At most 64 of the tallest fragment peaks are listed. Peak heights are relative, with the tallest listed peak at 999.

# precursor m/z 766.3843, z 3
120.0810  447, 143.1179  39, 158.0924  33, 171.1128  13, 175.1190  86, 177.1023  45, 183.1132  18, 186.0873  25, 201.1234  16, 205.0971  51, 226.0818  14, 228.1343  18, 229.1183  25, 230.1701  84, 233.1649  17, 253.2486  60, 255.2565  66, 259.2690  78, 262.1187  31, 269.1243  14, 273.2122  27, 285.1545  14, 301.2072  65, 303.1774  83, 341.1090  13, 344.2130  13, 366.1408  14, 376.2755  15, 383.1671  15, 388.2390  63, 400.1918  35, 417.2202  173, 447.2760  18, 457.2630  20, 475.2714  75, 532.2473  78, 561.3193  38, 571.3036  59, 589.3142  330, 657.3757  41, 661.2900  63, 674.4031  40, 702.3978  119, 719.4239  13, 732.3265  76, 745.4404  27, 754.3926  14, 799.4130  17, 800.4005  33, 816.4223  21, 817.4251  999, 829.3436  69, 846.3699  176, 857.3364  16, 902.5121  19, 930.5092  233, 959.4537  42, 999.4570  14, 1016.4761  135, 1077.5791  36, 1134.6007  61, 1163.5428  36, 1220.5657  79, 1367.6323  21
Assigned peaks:
175.1190 y1
303.1774 y2
417.2202 y3
532.2473 y4
661.2900 y5
732.3265 y6
846.3699 y7
959.4537 y8
1016.4761 y9
1163.5428 y10
1220.5657 y11
1367.6323 y12
301.2072 b1
388.2390 b2
475.2714 b3
589.3142 b4
702.3978 b5
817.4251 b6
930.5092 b7
1077.5791 b8
1134.6007 b9
158.0924 y1-NH3
400.1918 y3-NH3
829.3436 y7-NH3
999.4570 y9-NH3
457.2630 b3-H2O
571.3036 b4-H2O
799.4130 b6-H2O
800.4005 b6-NH3
273.2122 a1
447.2760 a3
561.3193 a4
674.4031 a5
902.5121 a7
143.1179 int. GI-CO
171.1128 int. GI
177.1023 int. FG-CO
186.0873 int. NA
201.1234 int. LD-CO
205.0971 int. FG
228.1343 int. NL
229.1183 int. LD
262.1187 int. GFG
285.1545 int. GIN
120.0810 imm(F)
230.1701 whole tag
First choice: [TMT6plex]-ASSNLDLFGFGINAEN[Deamidated]NQR (confident, 99%)
Monoisotopic mass: 2296.1287 Da
Error: +1.0 ppm
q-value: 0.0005
Source protein: Cupin type-1 domain-containing protein (KIW84_056125, A0A9D5AGJ1)
Neutral mass: 2296.131 Da
Order not fixed by the main ion series: none

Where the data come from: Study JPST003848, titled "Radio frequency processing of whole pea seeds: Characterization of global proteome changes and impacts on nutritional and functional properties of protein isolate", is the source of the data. Sample source (organism): Lathyrus oleraceus subsp. oleraceus. Recorded for this sample: material: seed protein isolate. For digestion, trypsin was used. The data come from Q Exactive.